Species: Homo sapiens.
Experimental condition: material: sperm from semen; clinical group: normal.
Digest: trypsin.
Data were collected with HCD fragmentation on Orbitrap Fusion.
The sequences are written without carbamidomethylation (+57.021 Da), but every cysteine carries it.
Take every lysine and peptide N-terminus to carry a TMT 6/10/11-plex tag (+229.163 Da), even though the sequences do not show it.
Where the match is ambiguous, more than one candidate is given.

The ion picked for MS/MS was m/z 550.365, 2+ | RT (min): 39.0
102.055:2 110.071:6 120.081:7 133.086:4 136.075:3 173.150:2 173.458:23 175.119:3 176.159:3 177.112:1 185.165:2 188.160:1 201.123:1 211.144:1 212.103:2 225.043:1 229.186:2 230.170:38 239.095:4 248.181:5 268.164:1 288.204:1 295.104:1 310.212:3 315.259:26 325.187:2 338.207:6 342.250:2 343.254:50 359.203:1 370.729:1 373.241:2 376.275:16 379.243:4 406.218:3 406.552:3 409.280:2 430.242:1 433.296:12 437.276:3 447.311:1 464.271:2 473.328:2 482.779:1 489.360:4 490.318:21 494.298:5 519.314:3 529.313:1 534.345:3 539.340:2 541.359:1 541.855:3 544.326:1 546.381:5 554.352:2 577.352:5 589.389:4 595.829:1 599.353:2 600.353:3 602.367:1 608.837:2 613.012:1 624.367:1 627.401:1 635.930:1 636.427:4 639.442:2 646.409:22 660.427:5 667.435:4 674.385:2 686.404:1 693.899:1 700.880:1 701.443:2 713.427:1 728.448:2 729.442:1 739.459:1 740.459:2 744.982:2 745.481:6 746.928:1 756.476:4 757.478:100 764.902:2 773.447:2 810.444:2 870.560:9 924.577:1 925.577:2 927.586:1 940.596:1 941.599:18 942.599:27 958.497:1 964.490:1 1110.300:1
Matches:
1. IPAVGGK: near certain, 98%
Mods: only the fixed ones
Monoisotopic mass: 1098.7167 Da
Share of listed intensity explained: 51%
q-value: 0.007
Protein match: AT-rich interactive domain-containing protein 2 (ARID2, Q68CP9)
Position in protein: 37-43
Species: Homo sapiens
Observed mass: 1098.715 Da
Peak identities:
| m/z | ion |
|---|---|
| 230.17 | cleaved tag |
| 268.16 | int(PAV) |
| 315.26 | a1 |
| 325.19 | int(PAVG) |
| 343.25 | b1 |
| 370.73 | y6-17^2 |
| 376.28 | y1 |
| 379.24 | y6^2 |
| 433.30 | y2 |
| 490.32 | y3 |
| 541.36 | p-18^2 |
| 541.86 | p-17^2 |
| 589.39 | y4 |
| 639.44 | a5 |
| 660.43 | y5 |
| 667.44 | b5 |
| 740.46 | y6-17 |
| 757.48 | y6 |